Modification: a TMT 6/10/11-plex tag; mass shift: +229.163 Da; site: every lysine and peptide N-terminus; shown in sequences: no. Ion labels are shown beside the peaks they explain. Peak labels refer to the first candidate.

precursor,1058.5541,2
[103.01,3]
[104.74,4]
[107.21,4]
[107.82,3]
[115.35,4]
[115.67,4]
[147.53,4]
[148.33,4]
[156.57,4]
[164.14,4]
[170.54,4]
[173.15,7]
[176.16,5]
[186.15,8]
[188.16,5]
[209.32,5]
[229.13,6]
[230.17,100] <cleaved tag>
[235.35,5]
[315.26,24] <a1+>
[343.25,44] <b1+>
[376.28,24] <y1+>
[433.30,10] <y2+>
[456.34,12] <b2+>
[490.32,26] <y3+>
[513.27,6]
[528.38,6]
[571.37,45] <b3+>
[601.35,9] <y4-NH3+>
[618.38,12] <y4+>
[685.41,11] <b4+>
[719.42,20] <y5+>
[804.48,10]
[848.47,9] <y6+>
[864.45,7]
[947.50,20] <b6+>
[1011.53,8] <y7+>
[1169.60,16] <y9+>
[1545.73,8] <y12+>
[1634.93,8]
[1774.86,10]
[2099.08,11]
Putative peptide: LLDNFDGTYETQGGK
Match confidence: 99%
Competing matches: none found
Elemental formula: C88[13C]8H148N20[15N]2O31 | Calculated monoisotopic mass: 2115.0890 Da | Mass error: +2.2 ppm | Intensity explained: 74% | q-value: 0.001 | Organism: Canis lupus | Measured neutral mass: 2115.094 Da | Stretches of unproven order: F5-D6, G7-T8

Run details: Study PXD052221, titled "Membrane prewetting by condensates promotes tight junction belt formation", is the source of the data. Taxon: Canis lupus familiaris. Recorded for this sample: strain: MDCK-II. Enzyme: trypsin. Measured on Orbitrap Fusion Lumos.